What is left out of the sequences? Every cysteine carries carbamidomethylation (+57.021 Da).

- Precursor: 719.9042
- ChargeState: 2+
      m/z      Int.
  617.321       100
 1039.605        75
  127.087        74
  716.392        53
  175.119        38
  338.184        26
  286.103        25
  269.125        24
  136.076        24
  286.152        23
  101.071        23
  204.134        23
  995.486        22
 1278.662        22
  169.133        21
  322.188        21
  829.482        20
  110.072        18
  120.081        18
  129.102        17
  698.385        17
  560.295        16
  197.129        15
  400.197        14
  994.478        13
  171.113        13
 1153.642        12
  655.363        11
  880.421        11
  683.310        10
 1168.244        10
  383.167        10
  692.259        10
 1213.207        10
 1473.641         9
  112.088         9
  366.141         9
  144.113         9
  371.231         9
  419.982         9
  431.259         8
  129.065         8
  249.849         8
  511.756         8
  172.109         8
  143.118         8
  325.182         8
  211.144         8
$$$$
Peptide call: K[Carbamyl]NNPLLVGEAGVGK - 90%
PTMs: carbamylation on K1 | Calculated mass: 1437.7940 Da | Precursor mass error: -0.1 ppm | Share of listed intensity explained: 48% | Stretches of unproven order: K1-N2, P4-L5, A10-V12, G13-K14
Peak assignments:
101.071  internal AG-CO
129.065  internal AG
129.102  y1-H2O
144.113  a1
204.134  y2
211.144  internal PL
269.125  b2-NH3
286.152  b2
383.167  b3-NH3
400.197  b3
431.259  y5
560.295  y6
617.321  y7
698.385  y8-H2O
716.392  y8
829.482  y9
1039.605  y11
1153.642  y12

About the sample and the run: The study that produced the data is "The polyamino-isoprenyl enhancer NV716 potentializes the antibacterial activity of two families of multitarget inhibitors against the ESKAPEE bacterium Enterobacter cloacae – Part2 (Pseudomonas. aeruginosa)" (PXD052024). Sample from Pseudomonas aeruginosa BWHPSA046. Recorded for this sample: strain: PAO1; material: total cell lysate; extract: streptavidin enrichment of desthiobiotin-clicked proteins. Protein cleavage by trypsin. The mass spectrometer used for acquisition was Q Exactive Plus. Processing: isotope clusters collapsed and converted to charge 1; other peaks left as measured.